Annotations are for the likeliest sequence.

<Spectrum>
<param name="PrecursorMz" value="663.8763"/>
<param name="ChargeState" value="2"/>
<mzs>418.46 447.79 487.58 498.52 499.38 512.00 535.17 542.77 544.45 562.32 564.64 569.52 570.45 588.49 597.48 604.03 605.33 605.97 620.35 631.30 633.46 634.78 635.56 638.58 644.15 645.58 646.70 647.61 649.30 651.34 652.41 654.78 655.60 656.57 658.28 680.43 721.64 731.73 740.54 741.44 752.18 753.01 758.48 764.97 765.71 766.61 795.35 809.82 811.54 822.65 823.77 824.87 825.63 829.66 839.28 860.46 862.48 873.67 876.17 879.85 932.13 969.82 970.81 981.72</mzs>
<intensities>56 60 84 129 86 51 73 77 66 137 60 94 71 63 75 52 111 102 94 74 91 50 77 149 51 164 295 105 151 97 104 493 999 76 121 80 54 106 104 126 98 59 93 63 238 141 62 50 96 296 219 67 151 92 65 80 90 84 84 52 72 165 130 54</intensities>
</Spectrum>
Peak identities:
precursor-H2O^2+: 654.78
y8: 822.65
y7: 765.71
y9: 969.82
y7 13C: 766.61
b5: 562.32
y9 13C: 970.81
y4: 498.52
b7-H2O: 740.54
b8-H2O: 811.54
y5: 569.52
b7: 758.48
b8: 829.66
y10^2+: 535.17
b5-H2O: 544.45
Ranked matches:
* EEVFGPVAPLIR | confident
Theoretical neutral mass: 1325.7343 Da; Precursor error: +2.8 ppm; Matched intensity: 30%; Backbone bonds with an ion: 6 of 11; Measured neutral mass: 1325.738 Da; Order not fixed by the main ion series: P6-V7, P9-R12

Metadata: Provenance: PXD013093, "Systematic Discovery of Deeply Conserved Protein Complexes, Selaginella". Source organism: Selaginella moellendorffii. Recorded for this sample: run type: fraction series; material: green tissue; extract: native protein extract, size exclusion chromatography; fraction: SEC fraction 33. Protease for the digest: trypsin. The mass spectrometer was Orbitrap Fusion Lumos. Fragments were measured at unit resolution, so match them within 0.5 m/z.